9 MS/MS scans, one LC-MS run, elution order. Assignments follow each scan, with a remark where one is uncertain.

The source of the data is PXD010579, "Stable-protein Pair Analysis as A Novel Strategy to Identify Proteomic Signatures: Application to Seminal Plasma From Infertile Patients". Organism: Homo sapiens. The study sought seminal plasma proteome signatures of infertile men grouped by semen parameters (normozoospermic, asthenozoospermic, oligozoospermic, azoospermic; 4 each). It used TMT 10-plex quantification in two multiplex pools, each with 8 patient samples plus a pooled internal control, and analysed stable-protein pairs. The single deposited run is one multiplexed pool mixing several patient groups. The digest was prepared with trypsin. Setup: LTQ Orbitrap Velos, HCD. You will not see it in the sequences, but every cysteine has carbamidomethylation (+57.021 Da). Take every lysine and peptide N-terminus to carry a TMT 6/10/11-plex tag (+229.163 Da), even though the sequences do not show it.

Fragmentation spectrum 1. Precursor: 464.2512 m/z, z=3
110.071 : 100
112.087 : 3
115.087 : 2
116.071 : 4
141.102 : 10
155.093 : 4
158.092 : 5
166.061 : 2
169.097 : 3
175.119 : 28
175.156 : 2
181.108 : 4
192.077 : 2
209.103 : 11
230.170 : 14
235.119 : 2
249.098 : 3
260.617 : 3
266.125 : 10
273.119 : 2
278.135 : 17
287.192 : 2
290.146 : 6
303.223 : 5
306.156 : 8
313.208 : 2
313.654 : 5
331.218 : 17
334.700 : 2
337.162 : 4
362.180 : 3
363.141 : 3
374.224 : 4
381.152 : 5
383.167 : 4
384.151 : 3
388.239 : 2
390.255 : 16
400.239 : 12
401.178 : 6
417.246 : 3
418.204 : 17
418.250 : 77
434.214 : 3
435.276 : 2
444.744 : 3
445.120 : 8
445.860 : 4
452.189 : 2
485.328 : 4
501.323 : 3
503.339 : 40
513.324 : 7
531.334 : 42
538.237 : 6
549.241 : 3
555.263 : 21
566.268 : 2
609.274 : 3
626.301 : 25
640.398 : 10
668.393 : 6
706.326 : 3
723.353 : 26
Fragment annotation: 110.071 [immonium H], 112.087 [immonium R-NH3], 141.102 [int. PA-CO], 158.092 [y1-NH3], 169.097 [int. PA], 175.119 [y1], 181.108 [int. AH-CO], 209.103 [int. AH], 230.170 [whole tag], 235.119 [int. HP], 266.125 [int. HQ], 273.119 [y2-NH3], 278.135 [y4^2], 290.146 [y2], 303.223 [a1], 306.156 [int. HPA], 313.654 [y5^2], 331.218 [b1], 334.700 [b4^2], 337.162 [int. AHQ], 362.180 [y6^2], 374.224 [b5-H2O^2], 381.152 [int. HQD], 390.255 [a2], 400.239 [b2-H2O], 401.178 [y3-NH3], 418.204 [y3], 418.250 [b2], 434.214 [int. PAHQ], 452.189 [int. AHQD], 503.339 [a3], 513.324 [b3-H2O], 531.334 [b3], 538.237 [y4-NH3], 549.241 [int. PAHQD], 555.263 [y4], 609.274 [y5-NH3], 626.301 [y5], 640.398 [a4], 668.393 [b4], 706.326 [y6-NH3], 723.353 [y6]
Interpretation: TSLHPAHQDR (almost certain)
Mods: only the fixed ones
Elemental formula: C56[13C]4H96N19[15N]O18
Peptide ends: one end was not made by the enzyme

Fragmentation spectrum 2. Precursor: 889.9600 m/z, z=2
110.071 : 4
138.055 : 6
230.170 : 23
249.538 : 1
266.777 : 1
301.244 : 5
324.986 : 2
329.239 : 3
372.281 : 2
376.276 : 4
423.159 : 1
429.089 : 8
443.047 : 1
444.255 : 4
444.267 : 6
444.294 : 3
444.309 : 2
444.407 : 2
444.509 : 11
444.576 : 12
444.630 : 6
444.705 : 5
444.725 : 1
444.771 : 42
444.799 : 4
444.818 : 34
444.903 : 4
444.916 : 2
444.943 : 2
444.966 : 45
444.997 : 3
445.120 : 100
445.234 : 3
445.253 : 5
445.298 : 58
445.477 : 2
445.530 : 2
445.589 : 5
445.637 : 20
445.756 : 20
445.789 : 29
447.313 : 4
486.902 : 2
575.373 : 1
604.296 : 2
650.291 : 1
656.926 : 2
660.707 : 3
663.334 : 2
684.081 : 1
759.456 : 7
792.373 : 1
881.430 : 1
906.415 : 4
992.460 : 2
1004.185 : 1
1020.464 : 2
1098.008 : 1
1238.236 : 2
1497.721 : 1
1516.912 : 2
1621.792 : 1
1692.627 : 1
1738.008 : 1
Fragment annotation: 230.170 [whole tag], 301.244 [a1], 329.239 [b1], 376.276 [y1], 444.267 [b2], 447.313 [y2], 575.373 [y3], 604.296 [b3], 759.456 [y5], 792.373 [b5], 906.415 [b6], 1020.464 [b7]
Interpretation: VDCSTNNPSQAK (highly likely)
Mods: only the fixed ones
Elemental formula: C67[13C]8H125N19[15N]2O26S
Peptide ends: one end was not made by the enzyme

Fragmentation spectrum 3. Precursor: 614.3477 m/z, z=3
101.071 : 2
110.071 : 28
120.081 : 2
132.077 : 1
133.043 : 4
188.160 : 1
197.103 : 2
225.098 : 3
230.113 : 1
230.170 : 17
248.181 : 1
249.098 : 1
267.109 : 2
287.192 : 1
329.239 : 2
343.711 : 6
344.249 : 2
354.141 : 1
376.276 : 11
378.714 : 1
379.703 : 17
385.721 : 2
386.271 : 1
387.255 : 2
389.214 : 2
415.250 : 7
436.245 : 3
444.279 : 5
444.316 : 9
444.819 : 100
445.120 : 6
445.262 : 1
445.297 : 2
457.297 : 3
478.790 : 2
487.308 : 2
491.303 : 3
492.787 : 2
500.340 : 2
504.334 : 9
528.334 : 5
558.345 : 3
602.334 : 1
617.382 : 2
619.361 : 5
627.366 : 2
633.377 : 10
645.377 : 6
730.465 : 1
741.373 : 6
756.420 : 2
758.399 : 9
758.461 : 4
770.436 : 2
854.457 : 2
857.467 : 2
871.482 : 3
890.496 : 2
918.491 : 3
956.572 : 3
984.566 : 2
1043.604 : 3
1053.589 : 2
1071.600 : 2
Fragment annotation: 101.071 [immonium Q], 110.071 [immonium H], 230.170 [whole tag], 354.141 [int. SHE], 376.276 [y1], 379.703 [b4^2], 385.721 [y4^2], 386.271 [b1], 436.245 [b5^2], 487.308 [y2-NH3], 492.787 [b6^2], 504.334 [y2], 633.377 [y3], 741.373 [b4-NH3], 758.399 [b4], 770.436 [y4], 854.457 [b5-NH3], 857.467 [y5], 871.482 [b5], 956.572 [a6], 984.566 [b6], 1043.604 [a7], 1053.589 [b7-H2O], 1071.600 [b7]
Interpretation: REQDLLSHEQK (almost certain)
Mods: only the fixed ones
Elemental formula: C73[13C]8H135N21[15N]2O25
Peptide ends: one end was not made by the enzyme

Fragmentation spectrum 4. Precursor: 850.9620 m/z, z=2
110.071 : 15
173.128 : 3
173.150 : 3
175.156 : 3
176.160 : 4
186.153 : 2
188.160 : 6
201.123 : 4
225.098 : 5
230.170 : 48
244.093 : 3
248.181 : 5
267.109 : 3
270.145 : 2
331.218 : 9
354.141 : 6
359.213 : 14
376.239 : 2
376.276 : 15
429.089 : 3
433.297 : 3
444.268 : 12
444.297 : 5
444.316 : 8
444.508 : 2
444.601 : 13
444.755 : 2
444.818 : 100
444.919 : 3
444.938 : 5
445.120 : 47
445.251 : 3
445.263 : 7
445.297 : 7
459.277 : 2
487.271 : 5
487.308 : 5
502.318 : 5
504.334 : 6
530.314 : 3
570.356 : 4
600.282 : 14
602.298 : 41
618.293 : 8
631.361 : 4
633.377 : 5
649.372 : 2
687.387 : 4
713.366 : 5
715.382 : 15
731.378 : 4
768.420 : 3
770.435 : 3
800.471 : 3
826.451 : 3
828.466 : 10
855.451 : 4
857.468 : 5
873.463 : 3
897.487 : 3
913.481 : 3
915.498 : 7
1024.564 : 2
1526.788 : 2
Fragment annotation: 110.071 [immonium H], 230.170 [whole tag], 331.218 [a1], 359.213 [b1], 376.276 [y1], 459.277 [a2], 487.271 [b2], 487.308 [y2-NH3], 504.334 [y2], 602.298 [b3], 633.377 [y3], 687.387 [a4], 715.382 [b4], 768.420 [y4-H2O], 800.471 [a5], 828.466 [b5], 855.451 [y5-H2O], 873.463 [y5], 897.487 [b6-H2O], 915.498 [b6]
Interpretation: EQDLLSH[Oxidation]EQK (more likely than not)

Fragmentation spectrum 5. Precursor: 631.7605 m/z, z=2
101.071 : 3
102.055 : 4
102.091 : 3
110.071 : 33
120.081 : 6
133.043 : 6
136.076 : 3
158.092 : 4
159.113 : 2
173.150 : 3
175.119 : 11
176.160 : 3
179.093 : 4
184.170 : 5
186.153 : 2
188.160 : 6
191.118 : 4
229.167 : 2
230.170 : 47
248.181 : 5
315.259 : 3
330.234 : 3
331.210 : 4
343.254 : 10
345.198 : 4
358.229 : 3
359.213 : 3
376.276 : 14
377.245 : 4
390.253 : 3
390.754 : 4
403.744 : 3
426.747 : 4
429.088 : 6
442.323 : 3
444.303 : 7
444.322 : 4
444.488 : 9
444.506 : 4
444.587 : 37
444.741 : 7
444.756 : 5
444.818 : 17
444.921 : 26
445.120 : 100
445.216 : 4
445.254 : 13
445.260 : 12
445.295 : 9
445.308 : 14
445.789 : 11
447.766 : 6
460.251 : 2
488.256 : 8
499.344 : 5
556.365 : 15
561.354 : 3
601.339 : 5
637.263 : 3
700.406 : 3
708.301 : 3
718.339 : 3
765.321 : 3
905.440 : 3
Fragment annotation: none made
Interpretation: unassigned

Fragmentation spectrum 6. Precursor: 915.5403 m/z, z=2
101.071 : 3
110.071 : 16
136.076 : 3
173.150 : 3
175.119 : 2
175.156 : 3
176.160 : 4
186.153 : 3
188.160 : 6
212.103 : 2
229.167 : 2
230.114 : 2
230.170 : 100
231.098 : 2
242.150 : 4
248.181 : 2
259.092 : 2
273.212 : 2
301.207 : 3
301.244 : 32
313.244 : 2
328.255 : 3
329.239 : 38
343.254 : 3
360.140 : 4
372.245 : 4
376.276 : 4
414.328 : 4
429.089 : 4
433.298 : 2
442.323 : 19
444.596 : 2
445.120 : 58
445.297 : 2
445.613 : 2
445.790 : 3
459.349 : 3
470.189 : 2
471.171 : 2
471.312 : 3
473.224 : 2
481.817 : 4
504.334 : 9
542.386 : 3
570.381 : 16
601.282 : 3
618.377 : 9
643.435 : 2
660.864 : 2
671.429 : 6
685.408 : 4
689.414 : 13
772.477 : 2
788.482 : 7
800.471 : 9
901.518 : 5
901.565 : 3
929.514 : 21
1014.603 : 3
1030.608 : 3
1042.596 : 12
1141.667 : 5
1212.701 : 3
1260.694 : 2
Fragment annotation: 101.071 [immonium Q], 230.170 [whole tag], 376.276 [y1], 504.334 [y2], 618.377 [y4], 643.435 [a4], 671.429 [b4], 788.482 [y6], 1014.603 [a7], 1042.596 [b7], 1212.701 [b9]
Interpretation: TLNILEEIGGGQK (less likely); alternatively TLNIELEIGGGQK (less likely)
These differ by one swap of neighbours.

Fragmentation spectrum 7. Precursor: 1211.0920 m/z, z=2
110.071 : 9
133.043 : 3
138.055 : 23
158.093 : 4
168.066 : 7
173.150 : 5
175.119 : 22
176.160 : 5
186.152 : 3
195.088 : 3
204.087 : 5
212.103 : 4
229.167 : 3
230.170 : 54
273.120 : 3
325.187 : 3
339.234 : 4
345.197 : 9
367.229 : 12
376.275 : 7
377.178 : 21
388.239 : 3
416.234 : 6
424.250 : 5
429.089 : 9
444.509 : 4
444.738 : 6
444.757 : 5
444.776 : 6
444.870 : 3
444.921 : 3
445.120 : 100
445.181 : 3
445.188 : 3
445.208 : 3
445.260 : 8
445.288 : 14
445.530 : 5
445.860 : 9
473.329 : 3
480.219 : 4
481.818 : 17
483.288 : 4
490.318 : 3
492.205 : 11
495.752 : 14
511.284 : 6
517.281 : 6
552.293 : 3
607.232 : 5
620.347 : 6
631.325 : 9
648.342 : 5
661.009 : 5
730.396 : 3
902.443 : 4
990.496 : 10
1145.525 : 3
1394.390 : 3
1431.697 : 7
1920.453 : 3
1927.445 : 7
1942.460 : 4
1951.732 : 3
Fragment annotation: 110.071 [immonium H], 158.093 [y1-NH3], 175.119 [y1], 230.170 [whole tag], 273.120 [y2-NH3], 339.234 [a1], 367.229 [b1], 377.178 [y3], 424.250 [b2], 483.288 [a3], 492.205 [y4], 511.284 [b3], 607.232 [y5], 620.347 [a4], 648.342 [b4], 990.496 [b8], 1431.697 [y12]
Interpretation: HGSHGGLDIVIIEQEDDSDR (highly likely)
Mods: only the fixed ones
Elemental formula: C98[13C]4H162N29[15N]O38
Peptide ends: one end was not made by the enzyme

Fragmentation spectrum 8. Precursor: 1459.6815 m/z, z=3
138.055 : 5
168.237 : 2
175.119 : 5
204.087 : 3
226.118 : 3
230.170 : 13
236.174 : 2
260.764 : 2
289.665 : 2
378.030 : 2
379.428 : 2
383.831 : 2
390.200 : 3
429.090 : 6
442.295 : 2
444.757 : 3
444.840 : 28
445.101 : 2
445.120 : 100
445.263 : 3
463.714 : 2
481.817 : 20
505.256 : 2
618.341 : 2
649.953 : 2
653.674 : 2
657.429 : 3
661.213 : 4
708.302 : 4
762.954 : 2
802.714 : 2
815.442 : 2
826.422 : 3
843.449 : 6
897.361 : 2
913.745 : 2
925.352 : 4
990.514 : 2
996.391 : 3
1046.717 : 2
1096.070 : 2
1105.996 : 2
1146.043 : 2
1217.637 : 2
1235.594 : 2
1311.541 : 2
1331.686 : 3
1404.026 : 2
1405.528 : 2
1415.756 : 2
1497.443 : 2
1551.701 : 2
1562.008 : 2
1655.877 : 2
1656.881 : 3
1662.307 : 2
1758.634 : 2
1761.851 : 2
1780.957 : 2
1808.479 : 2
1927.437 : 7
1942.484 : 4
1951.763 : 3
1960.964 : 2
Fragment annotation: 175.119 [y1], 230.170 [whole tag], 390.200 [b1], 505.256 [y4], 618.341 [y5], 708.302 [b4], 826.422 [y7-NH3], 843.449 [y7], 897.361 [a6], 925.352 [b6], 990.514 [y8], 996.391 [b7], 1217.637 [y10], 1331.686 [y11], 1655.877 [y14], 1656.881 [y14+i]
Interpretation: CCSAGCATFCSLPNDKEGSCPQVNINFPQLGLCR picked at isotope +1 (highly likely)
Mods: only the fixed ones
Elemental formula: C176[13C]8H293N51[15N]2O58S6

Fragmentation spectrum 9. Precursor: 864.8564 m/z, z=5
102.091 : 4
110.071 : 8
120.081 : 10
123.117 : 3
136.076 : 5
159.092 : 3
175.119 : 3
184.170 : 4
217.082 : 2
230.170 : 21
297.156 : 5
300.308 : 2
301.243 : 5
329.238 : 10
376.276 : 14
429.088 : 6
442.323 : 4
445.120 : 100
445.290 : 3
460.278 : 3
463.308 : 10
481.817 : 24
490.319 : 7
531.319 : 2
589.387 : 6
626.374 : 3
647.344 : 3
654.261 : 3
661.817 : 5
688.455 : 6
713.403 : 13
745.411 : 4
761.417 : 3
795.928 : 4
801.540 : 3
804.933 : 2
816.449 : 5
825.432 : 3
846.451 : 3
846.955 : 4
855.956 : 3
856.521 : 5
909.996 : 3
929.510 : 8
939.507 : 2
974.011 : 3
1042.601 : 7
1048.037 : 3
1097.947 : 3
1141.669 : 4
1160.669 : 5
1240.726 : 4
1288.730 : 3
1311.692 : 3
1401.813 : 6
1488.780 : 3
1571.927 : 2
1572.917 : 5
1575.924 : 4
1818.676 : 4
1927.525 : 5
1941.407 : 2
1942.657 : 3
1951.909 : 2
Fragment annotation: 110.071 [immonium H], 120.081 [immonium F], 136.076 [immonium Y], 230.170 [whole tag], 297.156 [int. PAQ], 301.243 [a1], 329.238 [b1], 376.276 [y1], 460.278 [b2], 463.308 [y2], 531.319 [b3], 626.374 [y3], 647.344 [b11-H2O^2], 713.403 [y4], 745.411 [b5], 761.417 [b13^2], 795.928 [b14-H2O^2], 804.933 [b14^2], 816.449 [b6], 846.451 [b15-H2O^2], 846.955 [b15-H2O^2+i], 939.507 [b17^2], 974.011 [b18-H2O^2], 1311.692 [b11], 1488.780 [y11]
Interpretation: VMAVDALASSHPLSTPASEINTPAQISELFDAISYSK picked at isotope +1 (highly likely)
Mods: only the fixed ones
Elemental formula: C186[13C]8H310N44[15N]2O62S